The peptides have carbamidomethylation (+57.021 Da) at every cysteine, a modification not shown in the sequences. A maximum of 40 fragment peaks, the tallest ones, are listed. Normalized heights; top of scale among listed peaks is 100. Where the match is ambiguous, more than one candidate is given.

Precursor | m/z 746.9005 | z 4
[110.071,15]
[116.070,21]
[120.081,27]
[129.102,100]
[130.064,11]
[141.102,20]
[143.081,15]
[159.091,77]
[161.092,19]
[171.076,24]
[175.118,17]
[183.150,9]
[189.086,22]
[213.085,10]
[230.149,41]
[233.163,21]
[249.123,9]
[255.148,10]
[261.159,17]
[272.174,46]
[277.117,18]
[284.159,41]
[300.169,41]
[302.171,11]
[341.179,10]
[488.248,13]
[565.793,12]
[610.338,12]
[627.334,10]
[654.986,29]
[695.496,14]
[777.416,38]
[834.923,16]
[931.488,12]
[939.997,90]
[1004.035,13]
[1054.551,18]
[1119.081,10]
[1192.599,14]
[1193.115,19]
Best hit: STLWLFETKPLDAFRDQVQVGHLQR (confidence 90%)
Modified residues: none | Chemical formula: C136H210N38O38 | Order not shown by the fragments: S1-T2, L5-F6, P10-L11, A13-V20, G21-Q24
Matched peaks: y1 175.118, y5 610.338, y13++ 777.416, y14++ 834.923, y16++ 939.997, y17++ 1004.035, y18++ 1054.551, y19++ 1119.081, b2 189.086, b3 302.171, b4 488.248, y16-NH3++ 931.488, b2-H2O 171.076, b3-H2O 284.159, a2 161.092, int TK 230.149, int LF-CO 233.163, int FE-CO 249.123, int LF 261.159, int LW-CO 272.174, int FE 277.117, int LW 300.169, H immonium 110.071, F immonium 120.081, W immonium 159.091

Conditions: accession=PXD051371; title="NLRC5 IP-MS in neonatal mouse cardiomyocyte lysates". The sample comes from Mus musculus. Neonatal mouse cardiomyocyte lysates were immunoprecipitated with an anti-NLRC5 antibody or control IgG to identify NLRC5-interacting proteins. Runs appear to come from two cell conditions, likely a negative control and NLRC5 overexpression. Proteolysis: trypsin. Run on Q Exactive HF, fragmented with HCD.